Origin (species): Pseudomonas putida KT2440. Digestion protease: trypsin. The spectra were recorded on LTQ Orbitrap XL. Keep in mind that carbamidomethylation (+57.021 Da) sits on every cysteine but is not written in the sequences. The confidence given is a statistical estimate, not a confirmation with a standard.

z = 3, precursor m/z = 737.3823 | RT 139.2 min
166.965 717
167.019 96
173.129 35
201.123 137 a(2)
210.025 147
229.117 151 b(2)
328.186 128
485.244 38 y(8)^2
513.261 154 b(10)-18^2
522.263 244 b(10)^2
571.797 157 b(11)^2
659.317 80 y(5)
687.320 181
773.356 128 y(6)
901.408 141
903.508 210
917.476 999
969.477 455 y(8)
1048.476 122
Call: EVIGIHAHADVVPVNPDNWK
Probability correct: 90%
Chemical formula: C100H152N28O29
Calculated monoisotopic mass: 2209.1280 Da
Precursor error: -1.3 ppm
Bond coverage: 6 of 19
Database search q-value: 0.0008
Protein: Dipeptidase (PP_0203, Q88RC9)
Location: 163-182